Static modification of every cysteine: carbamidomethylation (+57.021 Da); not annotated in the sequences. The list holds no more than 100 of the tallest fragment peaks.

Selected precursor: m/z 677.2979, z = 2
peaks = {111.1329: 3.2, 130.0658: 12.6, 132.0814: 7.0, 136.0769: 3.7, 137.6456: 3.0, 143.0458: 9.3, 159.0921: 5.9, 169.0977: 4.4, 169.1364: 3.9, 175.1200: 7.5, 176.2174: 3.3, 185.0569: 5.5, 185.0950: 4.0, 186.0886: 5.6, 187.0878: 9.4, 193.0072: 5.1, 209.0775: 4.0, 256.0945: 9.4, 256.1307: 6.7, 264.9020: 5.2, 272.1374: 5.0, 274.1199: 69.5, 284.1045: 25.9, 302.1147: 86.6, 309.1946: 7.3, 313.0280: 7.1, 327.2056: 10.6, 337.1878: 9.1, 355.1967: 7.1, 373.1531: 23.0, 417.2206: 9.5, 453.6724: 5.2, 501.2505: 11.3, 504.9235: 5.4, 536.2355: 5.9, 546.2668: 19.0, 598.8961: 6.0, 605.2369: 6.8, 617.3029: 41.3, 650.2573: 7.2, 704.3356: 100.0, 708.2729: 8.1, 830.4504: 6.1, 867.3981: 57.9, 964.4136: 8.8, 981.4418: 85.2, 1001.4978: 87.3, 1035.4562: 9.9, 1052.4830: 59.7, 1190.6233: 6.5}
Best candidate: N(+0.98)WANYSAEQNR
ID confidence: 0.99
Modifications: deamidation on N1
Chemical formula: C57H80N18O21
Theoretical neutral mass: 1352.5745 Da
Intensity explained: 69%
Bonds covered: 8 of 10
Protein: Gap junction alpha-1 protein (GJA1, P17302)
Observed mass: 1352.581 Da
Residues the ladder does not order: N1-W2, Q9-N10
Identified fragments: 704.3356 -> y6, 302.1147 -> b2, 981.4418 -> y8, 274.1199 -> a2, 1052.4830 -> y9, 867.3981 -> y7, 617.3029 -> y5, 284.1045 -> b2-H2O, 373.1531 -> b3, 546.2668 -> y4, 1035.4562 -> y9-NH3, 417.2206 -> y3, 964.4136 -> y8-NH3, 175.1200 -> y1, 650.2573 -> b5, 159.0921 -> imm. W, 186.0886 -> internal AN, 272.1374 -> y2-NH3, 136.0769 -> imm. Y

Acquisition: Species of origin: Homo sapiens. Fragmentation was carried out by HCD.